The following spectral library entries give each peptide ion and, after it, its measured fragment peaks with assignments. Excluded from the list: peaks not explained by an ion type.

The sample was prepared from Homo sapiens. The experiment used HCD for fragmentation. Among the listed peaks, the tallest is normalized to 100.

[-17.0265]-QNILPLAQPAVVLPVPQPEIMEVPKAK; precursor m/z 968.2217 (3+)
- 211.144	21 [int. LP]
- 226.085	7 [b2]
- 226.119	37 [int. QP]
- 268.166	17 [int. PAV]
- 282.181	24 [int. PLA]
- 311.172	72 [a3]
- 339.167	92 [b3]
- 367.234	26 [int. PAVV]
- 410.240	58 [int. PLAQ]
- 424.256	18 [a4]
- 443.298	33 [y4]
- 452.253	36 [b4]
- 480.319	23 [int. PAVVL]
- 542.367	7 [y5]
- 549.300	7 [b5]
- 571.318	14 [y10 2+]
- 578.327	10 [int. PLAQPA]
- 662.387	8 [b6]
- 671.414	5 [y6]
- 683.874	30 [y12 2+]
- 699.338	6 [int. PEIMEV]
- 733.421	7 [b7]
- 781.939	7 [y14 2+]
- 802.450	10 [y7]
- 838.478	6 [y15 2+]
- 915.535	7 [y8]
- 1021.601	11 [y19 2+]
- 1076.614	5 [y20-H2O 2+]
- 1077.117	7 [y20-NH3 2+]
- 1141.630	55 [y10]
- 1226.215	20 [y23 2+]
- 1226.710	36 [y23 2+ 13C]
- 1366.743	66 [y12]
- 1562.865	100 [y14]
- 1675.950	26 [y15]
- 1775.015	16 [y16]
- 2042.192	14 [y19]
Est. probability: 99%